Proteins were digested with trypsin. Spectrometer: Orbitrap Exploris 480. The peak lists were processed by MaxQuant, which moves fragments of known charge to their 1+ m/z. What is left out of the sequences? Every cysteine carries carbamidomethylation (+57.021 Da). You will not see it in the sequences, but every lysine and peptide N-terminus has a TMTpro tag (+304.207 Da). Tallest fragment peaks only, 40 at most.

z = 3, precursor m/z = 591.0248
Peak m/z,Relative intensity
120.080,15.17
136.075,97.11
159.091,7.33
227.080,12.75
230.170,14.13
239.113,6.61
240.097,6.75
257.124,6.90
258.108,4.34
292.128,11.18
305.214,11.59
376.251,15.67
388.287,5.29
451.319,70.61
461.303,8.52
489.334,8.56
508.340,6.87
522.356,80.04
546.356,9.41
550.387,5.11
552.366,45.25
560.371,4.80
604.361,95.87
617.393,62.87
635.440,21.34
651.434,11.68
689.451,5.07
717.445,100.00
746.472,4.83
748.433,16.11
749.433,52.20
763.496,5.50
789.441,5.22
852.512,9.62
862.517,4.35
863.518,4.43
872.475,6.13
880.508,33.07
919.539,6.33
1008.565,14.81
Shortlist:
1. AIDLYQQIAK (confidence 0.99)
Elemental formula: C69[13C]14H137N15[15N]4O22
Intensity explained: 65%
Backbone bonds with an ion: 9 of 9
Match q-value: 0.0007
Stretches of unproven order: none
Peaks accounted for: 136.075 immonium Y | 257.124 int QQ | 292.128 int YQ | 305.214 intact tag | 376.251 b1 | 451.319 y1 | 489.334 b2 | 522.356 y2 | 604.361 b3 | 635.440 y3 | 689.451 a4 | 717.445 b4 | 746.472 y4-NH3 | 763.496 y4 | 852.512 a5 | 880.508 b5 | 1008.565 b6